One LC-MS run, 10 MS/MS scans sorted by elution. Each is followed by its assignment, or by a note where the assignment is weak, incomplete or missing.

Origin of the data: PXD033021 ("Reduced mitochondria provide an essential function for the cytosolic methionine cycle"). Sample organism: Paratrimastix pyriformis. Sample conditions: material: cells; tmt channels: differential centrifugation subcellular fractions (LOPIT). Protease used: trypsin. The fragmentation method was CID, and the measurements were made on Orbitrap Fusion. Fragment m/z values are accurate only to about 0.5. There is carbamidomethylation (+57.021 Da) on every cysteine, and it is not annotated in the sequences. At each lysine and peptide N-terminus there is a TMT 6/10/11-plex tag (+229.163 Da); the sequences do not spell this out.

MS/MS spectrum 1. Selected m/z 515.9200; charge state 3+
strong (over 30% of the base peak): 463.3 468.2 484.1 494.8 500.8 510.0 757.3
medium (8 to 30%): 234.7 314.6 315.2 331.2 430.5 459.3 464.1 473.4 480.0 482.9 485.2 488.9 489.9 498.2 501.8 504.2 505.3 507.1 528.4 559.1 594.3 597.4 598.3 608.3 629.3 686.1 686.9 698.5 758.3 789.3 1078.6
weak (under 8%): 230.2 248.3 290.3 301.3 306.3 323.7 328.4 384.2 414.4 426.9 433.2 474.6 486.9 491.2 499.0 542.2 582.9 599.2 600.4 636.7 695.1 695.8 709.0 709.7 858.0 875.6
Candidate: AINTCCQ(+0.98)HGVR
Confidence: very strong, 99%
Close rivals: none close
Share of listed intensity explained: 32%; Measured neutral mass: 1544.738 Da; Stretches of unproven order: V10-R11
Peak identities:
* 234.7 = y4^2+
* 301.3 = b1
* 315.2 = b4^2+
* 331.2 = y3
* 414.4 = b2
* 459.3 = y7^2+
* 468.2 = y4
* 500.8 = y8-18^2+
* 528.4 = b3
* 597.4 = y5
* 598.3 = y5 13C
* 608.3 = b8^2+
* 629.3 = b4
* 636.7 = b9^2+
* 757.3 = y6
* 758.3 = y6 13C
* 789.3 = b5
* 1078.6 = b7

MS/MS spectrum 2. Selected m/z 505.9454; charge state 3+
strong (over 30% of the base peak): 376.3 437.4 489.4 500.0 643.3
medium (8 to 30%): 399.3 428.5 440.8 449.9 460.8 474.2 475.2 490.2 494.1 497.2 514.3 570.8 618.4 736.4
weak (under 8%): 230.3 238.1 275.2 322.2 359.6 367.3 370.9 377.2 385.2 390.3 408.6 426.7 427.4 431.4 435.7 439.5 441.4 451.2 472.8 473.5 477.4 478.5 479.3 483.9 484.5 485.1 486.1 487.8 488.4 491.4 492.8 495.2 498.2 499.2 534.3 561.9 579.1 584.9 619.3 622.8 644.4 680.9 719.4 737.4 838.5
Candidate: HM(+15.99)EPGTELK
Confidence: very strong, 99%
Close rivals: none close
Share of listed intensity explained: 63%; Measured neutral mass: 1514.814 Da; Stretches of unproven order: M2-E3, P4-G5
Peak identities:
* 367.3 = b1
* 376.3 = y1
* 377.2 = y1 13C
* 399.3 = b5^2+
* 428.5 = y6-18^2+
* 437.4 = y6^2+
* 440.8 = b6-18^2+
* 449.9 = b6^2+
* 489.4 = y2
* 490.2 = y2 13C
* 500.0 = precursor-18^3+
* 514.3 = b2 or b7^2+
* 570.8 = b8^2+
* 618.4 = y3
* 619.3 = y3 13C
* 643.3 = b3
* 644.4 = b3 13C
* 719.4 = y4

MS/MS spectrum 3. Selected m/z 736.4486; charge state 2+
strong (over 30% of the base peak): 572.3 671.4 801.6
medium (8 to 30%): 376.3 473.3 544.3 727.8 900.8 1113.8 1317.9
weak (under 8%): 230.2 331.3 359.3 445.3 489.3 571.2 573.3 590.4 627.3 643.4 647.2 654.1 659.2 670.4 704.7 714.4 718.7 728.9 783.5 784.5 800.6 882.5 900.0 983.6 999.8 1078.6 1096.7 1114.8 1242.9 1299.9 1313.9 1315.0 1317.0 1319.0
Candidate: ENVVPNTLK
Confidence: very strong, 99%
Close rivals: none close
Share of listed intensity explained: 82%; Measured neutral mass: 1470.883 Da; Stretches of unproven order: P5-N6
Peak identities:
* 331.3 = a1
* 376.3 = y1
* 445.3 = a2
* 473.3 = b2
* 489.3 = y2
* 544.3 = a3
* 572.3 = b3
* 573.3 = b3 13C
* 590.4 = y3
* 643.4 = a4
* 671.4 = b4
* 727.8 = precursor-18^2+
* 783.5 = y5-18
* 801.6 = y5
* 882.5 = b6
* 900.8 = y6
* 983.6 = b7
* 999.8 = y7
* 1078.6 = b8-18
* 1113.8 = y8
* 1114.8 = y8 13C

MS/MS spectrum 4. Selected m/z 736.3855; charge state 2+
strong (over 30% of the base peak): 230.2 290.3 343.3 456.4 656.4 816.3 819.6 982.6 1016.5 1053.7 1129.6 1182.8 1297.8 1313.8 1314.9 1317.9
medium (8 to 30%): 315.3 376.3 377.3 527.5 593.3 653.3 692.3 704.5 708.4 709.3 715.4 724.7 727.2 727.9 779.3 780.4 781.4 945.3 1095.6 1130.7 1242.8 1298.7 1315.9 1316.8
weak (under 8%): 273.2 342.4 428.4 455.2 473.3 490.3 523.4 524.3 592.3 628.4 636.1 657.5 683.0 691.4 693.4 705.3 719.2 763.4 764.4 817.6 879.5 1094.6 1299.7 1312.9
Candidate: IIAEYYAQ(+0.98)DR
Confidence: very strong, 99%
Close rivals: none close
Share of listed intensity explained: 60%; Measured neutral mass: 1470.756 Da; Stretches of unproven order: none
Peak identities:
* 273.2 = y2-17
* 290.3 = y2
* 315.3 = a1
* 343.3 = b1
* 428.4 = a2
* 456.4 = b2
* 490.3 = y4
* 527.5 = b3
* 628.4 = a4
* 653.3 = y5
* 656.4 = b4
* 657.5 = b4 13C
* 816.3 = y6
* 819.6 = b5
* 945.3 = y7
* 982.6 = b6
* 1016.5 = y8
* 1053.7 = b7
* 1129.6 = y9
* 1130.7 = y9 13C
* 1182.8 = b8
* 1297.8 = b9
* 1298.7 = b9 13C

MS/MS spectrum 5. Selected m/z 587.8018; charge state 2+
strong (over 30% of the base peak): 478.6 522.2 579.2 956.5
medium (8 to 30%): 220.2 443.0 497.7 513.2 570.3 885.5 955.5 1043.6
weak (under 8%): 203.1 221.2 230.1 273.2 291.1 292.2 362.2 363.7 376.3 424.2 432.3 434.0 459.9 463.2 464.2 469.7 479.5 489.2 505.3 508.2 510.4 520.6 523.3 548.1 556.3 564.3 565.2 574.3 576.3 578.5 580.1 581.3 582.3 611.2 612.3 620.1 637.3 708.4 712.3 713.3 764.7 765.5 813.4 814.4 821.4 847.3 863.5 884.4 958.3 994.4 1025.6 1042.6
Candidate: FSFTTAASN
Confidence: very strong, 99%
Close rivals: none close
Share of listed intensity explained: 31%; Measured neutral mass: 1173.589 Da; Stretches of unproven order: F1-S2
Peak identities:
* 203.1 = y2-17
* 220.2 = y2
* 273.2 = y3-18
* 291.1 = y3
* 362.2 = y4
* 463.2 = y5
* 464.2 = b2
* 579.2 = precursor-18^2+
* 611.2 = b3
* 712.3 = b4
* 813.4 = b5
* 884.4 = b6
* 955.5 = b7
* 1042.6 = b8

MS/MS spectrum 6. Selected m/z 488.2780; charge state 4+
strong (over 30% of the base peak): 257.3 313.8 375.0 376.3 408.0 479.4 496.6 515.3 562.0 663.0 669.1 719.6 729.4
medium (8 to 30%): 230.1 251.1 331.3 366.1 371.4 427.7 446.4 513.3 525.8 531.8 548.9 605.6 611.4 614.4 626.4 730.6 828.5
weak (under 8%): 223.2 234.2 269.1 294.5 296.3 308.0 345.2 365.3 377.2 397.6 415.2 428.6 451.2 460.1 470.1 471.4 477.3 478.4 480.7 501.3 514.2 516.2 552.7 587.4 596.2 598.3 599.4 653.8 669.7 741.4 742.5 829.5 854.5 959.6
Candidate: DLGVDVMHLN(+0.98)LHK
Confidence: very strong, 99%
Close rivals: none close
Share of listed intensity explained: 83%; Measured neutral mass: 1949.083 Da; Stretches of unproven order: L2-G3
Peak identities:
* 257.3 = y2^2+
* 313.8 = y3^2+
* 331.3 = y6^3+
* 345.2 = b1
* 371.4 = y4^2+
* 375.0 = y7^3+
* 376.3 = y1
* 377.2 = y1 13C
* 408.0 = y8^3+
* 427.7 = y5^2+
* 446.4 = y9^3+
* 479.4 = y10^3+
* 496.6 = y6^2+
* 513.3 = y2
* 514.2 = y2 13C
* 515.3 = b3
* 516.2 = b3 13C
* 525.8 = b12^3+
* 548.9 = b8^2+
* 562.0 = y7^2+
* 605.6 = b9^2+
* 611.4 = y8^2+
* 614.4 = b4
* 626.4 = y3
* 663.0 = b10^2+
* 669.1 = y9^2+
* 719.6 = b11^2+
* 729.4 = b5
* 741.4 = y4
* 828.5 = b6
* 829.5 = b6 13C
* 854.5 = y5
* 959.6 = b7

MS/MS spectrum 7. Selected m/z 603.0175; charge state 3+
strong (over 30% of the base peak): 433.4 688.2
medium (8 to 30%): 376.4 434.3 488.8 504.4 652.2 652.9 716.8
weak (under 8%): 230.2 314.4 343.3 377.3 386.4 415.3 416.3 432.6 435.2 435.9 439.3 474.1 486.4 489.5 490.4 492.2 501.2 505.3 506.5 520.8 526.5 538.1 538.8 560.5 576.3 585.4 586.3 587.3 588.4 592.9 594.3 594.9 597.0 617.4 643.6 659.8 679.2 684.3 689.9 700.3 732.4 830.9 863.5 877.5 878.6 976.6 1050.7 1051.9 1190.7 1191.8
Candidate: GFAVSGQ(+0.98)VVDLAGK
Confidence: strong, 85%
Close rivals: anything else (very weak, 15%)
Share of listed intensity explained: 66%; Measured neutral mass: 1806.031 Da; Stretches of unproven order: G1-Q7, D10-L11
Peak identities:
* 376.4 = y1
* 377.3 = y1 13C
* 433.4 = y2
* 439.3 = b7^2+
* 488.8 = b8^2+
* 504.4 = y3
* 652.2 = y11^2+ or b11^2+
* 688.2 = b12^2+
* 716.8 = b13^2+
* 732.4 = y5
* 877.5 = b7
* 878.6 = b7 13C
* 976.6 = b8

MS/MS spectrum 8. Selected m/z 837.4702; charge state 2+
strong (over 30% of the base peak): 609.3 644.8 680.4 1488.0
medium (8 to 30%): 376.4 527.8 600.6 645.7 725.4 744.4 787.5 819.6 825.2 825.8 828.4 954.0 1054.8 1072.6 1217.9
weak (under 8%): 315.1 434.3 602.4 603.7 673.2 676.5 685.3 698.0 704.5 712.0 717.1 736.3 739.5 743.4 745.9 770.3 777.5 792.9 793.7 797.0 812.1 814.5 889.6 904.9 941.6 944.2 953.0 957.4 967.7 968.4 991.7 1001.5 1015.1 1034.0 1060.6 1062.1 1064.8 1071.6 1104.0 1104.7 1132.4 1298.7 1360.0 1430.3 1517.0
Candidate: IVQLEELYAAQPA
Confidence: strong, 90%
Close rivals: none close
Share of listed intensity explained: 18%; Measured neutral mass: 1672.926 Da; Stretches of unproven order: I1-Q3, P12-A13
Peak identities:
* 602.4 = y6-18
* 828.4 = precursor-18^2+
* 941.6 = b6
* 991.7 = y9
* 1054.8 = b7
* 1104.7 = y10
* 1217.9 = b8
* 1360.0 = b10
* 1488.0 = b11

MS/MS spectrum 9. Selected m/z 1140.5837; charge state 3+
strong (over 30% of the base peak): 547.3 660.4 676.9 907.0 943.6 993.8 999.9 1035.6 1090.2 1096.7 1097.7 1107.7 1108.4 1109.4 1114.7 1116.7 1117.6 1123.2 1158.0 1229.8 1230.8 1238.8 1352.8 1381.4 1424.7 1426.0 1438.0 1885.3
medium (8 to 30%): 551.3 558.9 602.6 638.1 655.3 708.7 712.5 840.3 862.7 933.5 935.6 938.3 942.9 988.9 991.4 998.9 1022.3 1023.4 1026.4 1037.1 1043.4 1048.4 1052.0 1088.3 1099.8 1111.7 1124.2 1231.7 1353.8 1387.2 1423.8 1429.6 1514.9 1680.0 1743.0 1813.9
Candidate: GFGFVSYELPESAQAAIANMN(+0.98)GFQIGNK
Confidence: moderate, 80%
Close rivals: GFGFVSYELPESAQAAIANMNGFQ(+0.98)IGNK (very weak, 5%)
Too few site-determining ions to place the modification firmly.
Measured neutral mass: 3418.729 Da
Peak identities, taking the likeliest candidate:
* 547.3 = y3
* 558.9 = b8^2+
* 660.4 = y4
* 676.9 = y10^2+
* 712.5 = y11^2+
* 840.3 = y14^2+
* 862.7 = b14-18^2+
* 907.0 = b15^2+
* 933.5 = b16-18^2+
* 935.6 = y6
* 942.9 = b16^2+
* 1107.7 = y8
* 1116.7 = b8
* 1229.8 = b9
* 1230.8 = b9 13C
* 1238.8 = y9
* 1352.8 = y10
* 1353.8 = y10 13C
* 1423.8 = y11
* 1514.9 = a12

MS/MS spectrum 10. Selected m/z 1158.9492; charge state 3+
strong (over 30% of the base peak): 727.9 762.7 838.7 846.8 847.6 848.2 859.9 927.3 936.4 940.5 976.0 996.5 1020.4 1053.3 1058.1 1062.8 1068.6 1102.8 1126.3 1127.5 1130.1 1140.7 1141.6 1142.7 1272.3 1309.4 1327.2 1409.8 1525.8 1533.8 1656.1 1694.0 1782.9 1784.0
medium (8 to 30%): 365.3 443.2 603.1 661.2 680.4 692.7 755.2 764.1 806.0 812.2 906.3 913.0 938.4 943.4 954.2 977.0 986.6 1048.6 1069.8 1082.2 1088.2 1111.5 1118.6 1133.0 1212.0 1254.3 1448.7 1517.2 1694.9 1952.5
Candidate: LLLN(+0.98)QIAAGTLDAEEPAPSSLSTFLQNFQR
Confidence: weak, 45%
Close rivals: LLLNQ(+0.98)IAAGTLDAEEPAPSSLSTFLQNFQR (very weak, 35%); anything else (very weak, 20%)
Too few site-determining ions to place the modification firmly.
Measured neutral mass: 3473.826 Da
Peak identities, taking the likeliest candidate:
* 812.2 = b5
* 846.8 = y15^2+
* 940.5 = b16^2+
* 976.0 = y17^2+ or b17^2+
* 996.5 = b7
* 1053.3 = y8
* 1102.8 = b20-18^2+
* 1111.5 = b20^2+
* 1140.7 = y9
* 1212.0 = b22^2+
* 1782.9 = b15
* 1784.0 = b15 13C